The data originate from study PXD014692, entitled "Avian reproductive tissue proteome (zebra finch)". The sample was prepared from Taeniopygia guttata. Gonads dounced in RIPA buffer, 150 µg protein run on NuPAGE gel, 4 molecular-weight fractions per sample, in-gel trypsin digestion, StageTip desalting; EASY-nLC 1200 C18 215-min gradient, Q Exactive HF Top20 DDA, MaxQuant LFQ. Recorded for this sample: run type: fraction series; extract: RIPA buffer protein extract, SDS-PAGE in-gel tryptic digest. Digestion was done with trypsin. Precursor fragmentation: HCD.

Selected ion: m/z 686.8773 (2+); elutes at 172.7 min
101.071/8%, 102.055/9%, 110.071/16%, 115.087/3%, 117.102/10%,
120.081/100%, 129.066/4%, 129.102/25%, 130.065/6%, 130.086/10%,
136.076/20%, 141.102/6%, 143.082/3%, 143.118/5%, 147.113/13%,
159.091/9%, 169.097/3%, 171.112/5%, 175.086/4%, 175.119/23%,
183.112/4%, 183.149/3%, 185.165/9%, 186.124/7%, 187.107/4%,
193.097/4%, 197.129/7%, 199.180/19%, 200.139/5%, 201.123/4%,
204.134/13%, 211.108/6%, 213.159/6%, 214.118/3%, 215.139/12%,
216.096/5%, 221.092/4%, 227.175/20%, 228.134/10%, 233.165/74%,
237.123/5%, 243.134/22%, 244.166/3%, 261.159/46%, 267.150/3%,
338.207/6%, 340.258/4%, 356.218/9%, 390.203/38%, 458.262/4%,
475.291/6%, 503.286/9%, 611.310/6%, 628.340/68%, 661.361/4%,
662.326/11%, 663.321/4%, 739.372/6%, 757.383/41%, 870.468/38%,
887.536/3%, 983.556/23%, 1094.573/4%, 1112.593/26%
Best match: FLELLEPLNER
Assignment confidence: very high, 99%
PTMs: none
Elemental formula: C63H101N15O19
Theoretical neutral mass: 1371.7398 Da
Precursor error: +0.2 ppm
Source protein: Spectrin beta chain (SPTBN1, A0A674HSL6)
Marked peaks:
175.12 → y1
628.34 → y5
757.38 → y6
870.47 → y7
983.56 → y8
1112.59 → y9
261.16 → b2
390.20 → b3
503.29 → b4
611.31 → y5-NH3
739.37 → y6-H2O
1094.57 → y9-H2O
233.17 → a2
475.29 → a4
199.18 → int LL-CO
200.14 → int LN-CO
215.14 → int LE-CO
227.18 → int LL
228.13 → int LN
243.13 → int LE
338.21 → int LEL-H2O
356.22 → int LEL
102.06 → E immonium
120.08 → F immonium